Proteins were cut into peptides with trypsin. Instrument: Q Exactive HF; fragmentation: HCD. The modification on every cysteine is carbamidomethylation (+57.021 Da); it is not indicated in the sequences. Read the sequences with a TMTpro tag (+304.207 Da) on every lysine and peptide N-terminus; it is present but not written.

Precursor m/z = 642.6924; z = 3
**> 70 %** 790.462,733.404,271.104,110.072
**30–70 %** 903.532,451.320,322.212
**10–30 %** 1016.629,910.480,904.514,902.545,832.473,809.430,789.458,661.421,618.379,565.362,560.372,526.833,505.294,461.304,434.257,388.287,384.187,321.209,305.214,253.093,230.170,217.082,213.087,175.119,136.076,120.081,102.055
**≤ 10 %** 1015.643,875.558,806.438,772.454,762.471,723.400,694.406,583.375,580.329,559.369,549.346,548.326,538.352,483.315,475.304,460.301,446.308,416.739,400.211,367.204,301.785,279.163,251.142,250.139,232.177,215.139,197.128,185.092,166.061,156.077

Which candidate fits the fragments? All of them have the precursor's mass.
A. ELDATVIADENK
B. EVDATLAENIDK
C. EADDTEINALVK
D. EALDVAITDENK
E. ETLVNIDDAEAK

Option D, EALDVAITDENK. How many b and y ions does each candidate match? 6 for A, 2 for B, 3 for C, 10 for D and 2 for E.

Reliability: 99%
Marked peaks: 451.320 (y1+), 565.362 (y2+), 694.406 (y3+), 809.430 (y4+), 910.480 (y5+), 434.257 (b1+), 505.294 (b2+), 618.379 (b3+), 733.404 (b4+), 832.473 (b5+), 102.055 (imm(E)), 305.214 (cleaved tag)